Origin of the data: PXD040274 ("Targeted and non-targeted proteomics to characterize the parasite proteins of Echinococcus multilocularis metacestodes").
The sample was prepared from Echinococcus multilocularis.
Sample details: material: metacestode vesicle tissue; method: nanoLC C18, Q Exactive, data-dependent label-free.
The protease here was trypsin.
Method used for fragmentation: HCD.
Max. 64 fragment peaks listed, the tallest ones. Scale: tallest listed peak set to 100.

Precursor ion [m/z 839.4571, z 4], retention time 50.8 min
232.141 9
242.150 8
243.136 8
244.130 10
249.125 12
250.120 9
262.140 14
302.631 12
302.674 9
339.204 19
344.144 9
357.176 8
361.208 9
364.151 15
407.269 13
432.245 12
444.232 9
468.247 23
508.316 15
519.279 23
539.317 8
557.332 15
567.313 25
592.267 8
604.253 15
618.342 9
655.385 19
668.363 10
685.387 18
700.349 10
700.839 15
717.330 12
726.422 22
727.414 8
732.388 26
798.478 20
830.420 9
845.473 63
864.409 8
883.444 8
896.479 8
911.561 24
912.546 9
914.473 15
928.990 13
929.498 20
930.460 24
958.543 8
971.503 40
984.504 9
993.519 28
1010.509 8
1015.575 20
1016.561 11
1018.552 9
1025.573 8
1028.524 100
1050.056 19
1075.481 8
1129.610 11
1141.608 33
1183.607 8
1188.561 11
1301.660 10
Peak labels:
407.27  y(3)
508.32  y(4)
655.39  y(5)
726.42  y(6)
914.47  y(8)
971.50  y(9)
1028.52  y(10)
1141.61  y(11)
557.33  b(5)
685.39  b(6)
798.48  b(7)
911.56  b(8)
928.99  b(16)++
993.52  b(17)++
1050.06  b(18)++
896.48  y(8)-H2O
1010.51  y(10)-H2O
539.32  b(5)-H2O
668.36  b(6)-NH3
984.50  b(17)-H2O++
242.15  int(IQ)
243.14  int(EL)
244.13  int(DK)
249.13  int(FT)
344.14  int(VDE)
929.50  b(16)++ 13C
First choice: VTDKIQLINNM[Oxidation]LDKVDELIIGGGMAFTFLK picked at isotope +2, probability 0.99
Intensity explained: 49%; Backbone bonds with an ion: 15 of 29; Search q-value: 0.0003; Taxon: Echinococcus multilocularis; Observed mass: 3353.799 Da (M+2 peak)